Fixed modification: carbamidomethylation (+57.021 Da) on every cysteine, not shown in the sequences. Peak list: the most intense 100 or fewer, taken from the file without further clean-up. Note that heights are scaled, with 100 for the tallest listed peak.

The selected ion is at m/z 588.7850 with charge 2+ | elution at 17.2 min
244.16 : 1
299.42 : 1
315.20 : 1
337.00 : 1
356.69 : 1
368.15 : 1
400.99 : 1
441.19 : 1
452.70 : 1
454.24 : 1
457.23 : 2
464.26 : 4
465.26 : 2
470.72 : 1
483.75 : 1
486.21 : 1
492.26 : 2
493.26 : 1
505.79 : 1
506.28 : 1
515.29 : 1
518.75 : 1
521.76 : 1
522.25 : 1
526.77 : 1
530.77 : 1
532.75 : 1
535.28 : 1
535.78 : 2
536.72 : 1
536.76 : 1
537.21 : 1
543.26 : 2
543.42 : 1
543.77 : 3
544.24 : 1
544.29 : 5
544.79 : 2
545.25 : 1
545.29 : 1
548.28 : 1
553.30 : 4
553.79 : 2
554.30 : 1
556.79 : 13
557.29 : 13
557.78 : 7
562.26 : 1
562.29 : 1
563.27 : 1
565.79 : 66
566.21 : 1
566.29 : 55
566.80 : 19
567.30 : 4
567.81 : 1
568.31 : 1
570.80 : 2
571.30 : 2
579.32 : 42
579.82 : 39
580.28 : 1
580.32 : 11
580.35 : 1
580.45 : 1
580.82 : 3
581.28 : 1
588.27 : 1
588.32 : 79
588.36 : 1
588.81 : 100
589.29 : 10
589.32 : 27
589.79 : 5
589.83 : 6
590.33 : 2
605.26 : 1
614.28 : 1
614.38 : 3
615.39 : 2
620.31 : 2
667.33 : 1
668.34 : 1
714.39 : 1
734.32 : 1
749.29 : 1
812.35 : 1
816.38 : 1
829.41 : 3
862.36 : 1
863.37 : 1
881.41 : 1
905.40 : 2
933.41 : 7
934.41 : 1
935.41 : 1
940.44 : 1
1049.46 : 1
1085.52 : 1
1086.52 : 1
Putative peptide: unidentified

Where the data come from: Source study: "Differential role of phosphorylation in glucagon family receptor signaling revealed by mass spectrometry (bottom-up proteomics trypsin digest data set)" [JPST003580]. This one is from Homo sapiens. Digest: trypsin.